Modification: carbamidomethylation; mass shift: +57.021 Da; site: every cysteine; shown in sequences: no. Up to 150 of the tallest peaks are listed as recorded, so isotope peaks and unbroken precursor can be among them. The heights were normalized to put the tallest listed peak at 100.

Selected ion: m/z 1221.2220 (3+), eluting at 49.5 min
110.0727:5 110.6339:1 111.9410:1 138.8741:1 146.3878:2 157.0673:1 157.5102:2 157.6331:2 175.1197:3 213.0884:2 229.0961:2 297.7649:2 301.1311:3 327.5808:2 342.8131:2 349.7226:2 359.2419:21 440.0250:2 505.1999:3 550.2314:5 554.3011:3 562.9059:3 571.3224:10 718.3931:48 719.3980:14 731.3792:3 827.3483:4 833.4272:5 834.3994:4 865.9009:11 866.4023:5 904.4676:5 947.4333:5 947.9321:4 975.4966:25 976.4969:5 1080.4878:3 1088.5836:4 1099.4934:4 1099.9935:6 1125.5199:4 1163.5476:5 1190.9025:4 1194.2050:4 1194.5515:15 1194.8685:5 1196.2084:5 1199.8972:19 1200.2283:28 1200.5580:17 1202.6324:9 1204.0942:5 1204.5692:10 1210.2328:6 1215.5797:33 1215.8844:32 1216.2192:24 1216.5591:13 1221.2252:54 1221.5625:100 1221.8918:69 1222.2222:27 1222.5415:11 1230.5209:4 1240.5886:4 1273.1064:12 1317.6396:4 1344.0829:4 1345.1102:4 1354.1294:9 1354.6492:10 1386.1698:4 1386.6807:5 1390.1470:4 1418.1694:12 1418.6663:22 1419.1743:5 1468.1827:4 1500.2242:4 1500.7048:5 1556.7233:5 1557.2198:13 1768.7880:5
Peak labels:
110.07,immonium H
175.12,y1
213.09,internal-PD
229.10,internal-NN
301.13,internal-YH
359.24,y3
550.23,b5
554.30,y5-NH3
571.32,y5
718.39,y6
719.40,y6 13C
827.35,b7
833.43,y7
865.90,y15++
866.40,y15++ 13C
904.47,y8
947.43,y16++
947.93,y16++ 13C
975.50,y9
976.50,y9 13C
1088.58,y10
1099.49,b19++
1099.99,b19++ 13C
1199.90,precursor-CH4SO+++
1200.23,precursor-CH4SO+++ 13C
1200.56,precursor-CH4SO+++ 13C2
1202.63,y11
1204.09,y21++
1221.23,precursor+++
1221.56,precursor+++ 13C
1221.89,precursor+++ 13C2
1222.22,precursor+++ 13C3
1230.52,b21++
1317.64,y12
1344.08,b23++
1345.11,y23-H2O++
1354.13,y23++
1386.17,y25-CH4SO++
1386.68,y25-CH4SO++ 13C
1418.17,y25++
1418.67,y25++ 13C
1419.17,y25++ 13C2
1556.72,y27++
1557.22,y27++ 13C
1768.79,b16
Assignment: SSNNFNYGAYHSLEAIYHEM[Oxidation]DNIAADFPDLAR - very strong
Monoisotopic mass: 3660.6216 Da
Mass error: +6.2 ppm
Explained intensity: 72%
Source protein: Carboxypeptidase A4 (CPA4, Q9UI42)
Position in protein: 114-145
Taxon: Homo sapiens
Observed mass: 3660.644 Da

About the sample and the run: The biological material was derived from Homo sapiens. The protein sample was treated with trypsin for digestion. These are HCD spectra.